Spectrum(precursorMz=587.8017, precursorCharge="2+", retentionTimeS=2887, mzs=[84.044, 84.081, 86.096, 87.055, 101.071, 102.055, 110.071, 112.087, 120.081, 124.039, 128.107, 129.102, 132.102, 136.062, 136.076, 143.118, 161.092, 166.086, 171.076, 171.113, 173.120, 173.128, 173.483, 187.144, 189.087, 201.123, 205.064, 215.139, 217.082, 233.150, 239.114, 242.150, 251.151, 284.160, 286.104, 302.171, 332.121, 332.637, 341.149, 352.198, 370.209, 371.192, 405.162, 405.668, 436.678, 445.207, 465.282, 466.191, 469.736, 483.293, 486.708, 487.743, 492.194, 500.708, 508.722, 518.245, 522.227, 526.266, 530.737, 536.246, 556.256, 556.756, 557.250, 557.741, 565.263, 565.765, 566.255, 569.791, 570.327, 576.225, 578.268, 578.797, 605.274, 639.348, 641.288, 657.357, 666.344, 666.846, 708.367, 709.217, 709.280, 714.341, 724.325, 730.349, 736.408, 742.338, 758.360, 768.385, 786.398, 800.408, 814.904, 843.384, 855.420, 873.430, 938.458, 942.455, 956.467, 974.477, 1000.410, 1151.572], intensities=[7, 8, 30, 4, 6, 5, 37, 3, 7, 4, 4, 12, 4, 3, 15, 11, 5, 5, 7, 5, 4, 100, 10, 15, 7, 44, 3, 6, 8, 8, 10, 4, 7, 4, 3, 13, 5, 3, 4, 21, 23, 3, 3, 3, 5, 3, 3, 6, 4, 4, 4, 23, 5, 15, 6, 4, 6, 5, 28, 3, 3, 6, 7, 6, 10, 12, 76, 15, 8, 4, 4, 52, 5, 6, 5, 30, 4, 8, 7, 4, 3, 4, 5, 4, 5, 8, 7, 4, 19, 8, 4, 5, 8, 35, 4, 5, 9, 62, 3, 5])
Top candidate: SLTSESSIHTI, firm, 99%
Chemical formula: C49H83N13O20; Monoisotopic mass: 1173.5877 Da; Precursor error: +0.9 ppm; Matched intensity: 57%; Bond coverage: 9 of 10; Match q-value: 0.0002; Taxon: Homo sapiens
Peak assignments: immonium E-H2O = 84.04; immonium L/I = 86.10; immonium E = 102.06; immonium H = 110.07; y1 = 132.10; internal-TS-CO = 161.09; internal-TS-H2O = 171.08; a2 = 173.13; internal-TS = 189.09; b2 = 201.12; y2-H2O = 215.14; internal-SE = 217.08; y2 = 233.15; internal-HT = 239.11; internal-IH = 251.15; b3-H2O = 284.16; b3 = 302.17; y3-H2O = 352.20; y3 = 370.21; b4-H2O = 371.19; internal-TSES = 405.16; y4-H2O = 465.28; y4 = 483.29; y9²⁺ = 487.74; b5 = 518.25; y5 = 570.33; precursor-H2O²⁺ = 578.80; b6 = 605.27; y6-H2O = 639.35; y6 = 657.36; y7-H2O = 768.39; y7 = 786.40; y8-H2O = 855.42; y8 = 873.43; b9 = 942.46; y9-H2O = 956.47; y9 = 974.48

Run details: Derived from Homo sapiens. Conditions of this sample: run type: fraction series; strain: SK-N-MC expressing HLA-A*02:01; material: cells; health: Ewing sarcoma; treatment: interferon gamma; dose: 100 IU/mL; time: 24 h; extract: HLA class I peptides (bb7.2 immunoprecipitation); fraction: 6. The peptides were analyzed without enzymatic digestion. MS2 spectra: HCD, acquired on Orbitrap Fusion.